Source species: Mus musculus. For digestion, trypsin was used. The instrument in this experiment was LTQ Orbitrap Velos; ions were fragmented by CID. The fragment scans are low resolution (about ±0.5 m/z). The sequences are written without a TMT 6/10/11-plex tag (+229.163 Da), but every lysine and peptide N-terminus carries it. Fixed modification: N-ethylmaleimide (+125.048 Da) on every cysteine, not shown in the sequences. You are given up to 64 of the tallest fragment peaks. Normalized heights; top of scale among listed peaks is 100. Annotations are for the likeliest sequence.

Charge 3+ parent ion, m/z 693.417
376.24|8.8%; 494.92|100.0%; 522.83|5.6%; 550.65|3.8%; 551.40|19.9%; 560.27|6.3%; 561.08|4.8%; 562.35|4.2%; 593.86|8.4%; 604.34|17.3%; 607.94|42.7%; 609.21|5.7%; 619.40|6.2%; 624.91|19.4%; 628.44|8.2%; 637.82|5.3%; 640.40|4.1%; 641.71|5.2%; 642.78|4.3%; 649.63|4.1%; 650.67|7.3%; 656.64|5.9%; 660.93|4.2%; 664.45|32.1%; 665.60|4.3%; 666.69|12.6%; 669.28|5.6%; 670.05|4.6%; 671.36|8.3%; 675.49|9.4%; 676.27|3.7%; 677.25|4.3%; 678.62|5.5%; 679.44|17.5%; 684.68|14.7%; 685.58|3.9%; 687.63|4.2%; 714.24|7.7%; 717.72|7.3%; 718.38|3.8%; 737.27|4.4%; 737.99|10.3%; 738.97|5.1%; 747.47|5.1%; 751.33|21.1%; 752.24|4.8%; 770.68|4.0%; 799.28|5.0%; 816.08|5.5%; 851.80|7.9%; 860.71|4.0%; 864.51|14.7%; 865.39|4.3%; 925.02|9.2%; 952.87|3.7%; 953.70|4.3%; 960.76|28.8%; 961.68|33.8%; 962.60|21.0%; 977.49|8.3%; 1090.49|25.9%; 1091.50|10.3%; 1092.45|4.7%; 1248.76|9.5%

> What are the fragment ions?
y1: 376.24
y2: 604.34
y3: 751.33
y4: 864.51
y5: 977.49
y6: 1090.49
b5++: 494.92
b6++: 551.40
b7++: 607.94
b8++: 664.45
b9++: 737.99
y3 iso1: 752.24
y4 iso1: 865.39
y6 iso1: 1091.50

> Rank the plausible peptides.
{"TQKGDILLFCK": 0.99}

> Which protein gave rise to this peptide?
Phospholipid-transporting ATPase 11C (Atp11c, Q9QZW0), residues 553 to 563.

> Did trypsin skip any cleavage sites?
Yes, 1; the enzyme did not cut after K3.

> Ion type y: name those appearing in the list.
y1, y2, y3, y4, y5 and y6.